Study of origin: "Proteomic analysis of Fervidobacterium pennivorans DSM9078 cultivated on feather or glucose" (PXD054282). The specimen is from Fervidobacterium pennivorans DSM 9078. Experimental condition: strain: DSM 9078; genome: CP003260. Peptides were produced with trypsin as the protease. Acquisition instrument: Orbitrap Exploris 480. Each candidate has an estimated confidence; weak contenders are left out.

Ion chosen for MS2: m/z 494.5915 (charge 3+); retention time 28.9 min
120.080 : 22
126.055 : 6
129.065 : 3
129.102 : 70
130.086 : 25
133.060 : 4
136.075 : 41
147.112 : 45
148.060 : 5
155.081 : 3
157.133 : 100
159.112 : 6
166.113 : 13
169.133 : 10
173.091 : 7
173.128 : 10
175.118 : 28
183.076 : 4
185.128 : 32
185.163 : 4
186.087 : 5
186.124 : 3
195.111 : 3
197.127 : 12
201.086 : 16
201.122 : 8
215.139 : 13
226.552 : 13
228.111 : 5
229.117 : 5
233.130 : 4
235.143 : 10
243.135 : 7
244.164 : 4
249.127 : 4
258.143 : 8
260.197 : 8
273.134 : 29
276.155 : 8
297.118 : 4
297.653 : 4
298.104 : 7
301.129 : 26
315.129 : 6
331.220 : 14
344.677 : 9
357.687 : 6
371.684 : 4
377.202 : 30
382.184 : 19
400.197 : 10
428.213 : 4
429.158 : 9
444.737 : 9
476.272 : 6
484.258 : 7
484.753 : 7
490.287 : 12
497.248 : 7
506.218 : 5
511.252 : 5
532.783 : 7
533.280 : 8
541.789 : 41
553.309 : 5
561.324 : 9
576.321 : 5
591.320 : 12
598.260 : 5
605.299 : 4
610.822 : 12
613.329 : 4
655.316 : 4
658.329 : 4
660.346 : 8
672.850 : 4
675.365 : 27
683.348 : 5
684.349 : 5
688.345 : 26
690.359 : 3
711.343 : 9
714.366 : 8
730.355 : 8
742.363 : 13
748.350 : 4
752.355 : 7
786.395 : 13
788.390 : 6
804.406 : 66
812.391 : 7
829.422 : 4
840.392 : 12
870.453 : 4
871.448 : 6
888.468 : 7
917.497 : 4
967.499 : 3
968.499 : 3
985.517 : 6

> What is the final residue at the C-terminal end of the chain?
Arginine (R)

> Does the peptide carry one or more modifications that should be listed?
None to report.

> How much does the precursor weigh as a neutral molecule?
The expression (m/z − 1.00728) × 3 evaluates to 1480.753 Da.

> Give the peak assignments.
y1+ +R at 175.118; y2+ +R at 331.220; y2++ at 166.113; y7+ at 888.468; y7++ at 444.737; y8+ +P at 985.517; y9++ +P at 541.789; y10++ +V at 591.320; y11++ +Y at 672.850; b2+ +HY at 301.129; b3+ +V at 400.197; b4+ +P at 497.248; b4++ at 249.127; b5++ +P at 297.653; y7-H2O+ at 870.453; y7-NH3+ at 871.448; y8-H2O+ at 967.499; y8-NH3+ at 968.499; y8-H2O++ at 484.258; y8-NH3++ at 484.753; y9-H2O++ at 532.783; y9-NH3++ at 533.280; b3-H2O+ at 382.184; a2+ at 273.134; immonium F at 120.080; immonium Y at 136.075

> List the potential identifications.
HYVPPPFTPDRR
Conf.: 0.99

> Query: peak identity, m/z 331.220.
m/z 331.220 is identified as y2+, representing the last 2 residues (RR), charge 1+.